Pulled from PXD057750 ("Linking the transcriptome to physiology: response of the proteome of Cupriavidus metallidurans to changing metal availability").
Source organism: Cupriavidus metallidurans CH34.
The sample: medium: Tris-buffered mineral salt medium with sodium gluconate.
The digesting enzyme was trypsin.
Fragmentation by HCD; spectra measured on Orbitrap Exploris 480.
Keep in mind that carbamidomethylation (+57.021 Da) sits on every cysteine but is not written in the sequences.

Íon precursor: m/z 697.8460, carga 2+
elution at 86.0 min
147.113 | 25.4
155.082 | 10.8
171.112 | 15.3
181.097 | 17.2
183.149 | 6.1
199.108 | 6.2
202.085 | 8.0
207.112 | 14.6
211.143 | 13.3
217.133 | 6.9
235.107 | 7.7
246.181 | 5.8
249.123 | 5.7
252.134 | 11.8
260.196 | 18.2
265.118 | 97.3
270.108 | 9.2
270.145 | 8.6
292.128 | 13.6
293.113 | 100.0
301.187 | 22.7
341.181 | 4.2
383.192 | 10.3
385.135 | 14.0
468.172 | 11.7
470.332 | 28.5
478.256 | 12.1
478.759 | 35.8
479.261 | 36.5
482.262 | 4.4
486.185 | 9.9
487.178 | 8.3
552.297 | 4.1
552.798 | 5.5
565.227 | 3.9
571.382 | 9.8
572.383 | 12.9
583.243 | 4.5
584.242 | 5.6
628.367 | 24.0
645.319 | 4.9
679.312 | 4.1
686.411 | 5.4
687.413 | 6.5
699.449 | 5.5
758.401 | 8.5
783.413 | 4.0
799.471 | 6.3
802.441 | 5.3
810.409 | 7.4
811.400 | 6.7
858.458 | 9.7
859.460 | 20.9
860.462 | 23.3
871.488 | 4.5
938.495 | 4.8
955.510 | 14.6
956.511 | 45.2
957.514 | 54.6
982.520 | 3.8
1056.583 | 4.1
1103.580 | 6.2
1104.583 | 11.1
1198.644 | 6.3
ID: YEFPGDDTPIIK
Match confidence: 99%
Not ruled out: none found
Mods: none | Calculated monoisotopic mass: 1393.6765 Da | Error: +0.6 ppm | Explained intensity: 38% | Bond coverage: 8 of 11 | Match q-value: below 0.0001
Ion assignments: 147.113 -> y1+, 260.196 -> y2+, 470.332 -> y4+, 571.382 -> y5+, 686.411 -> y6+, 858.458 -> y8+, 955.510 -> y9+, 478.256 -> y9++, 293.113 -> b2+, 265.118 -> a2+, 270.108 -> int PGD, 385.135 -> int PGDD, 486.185 -> int PGDDT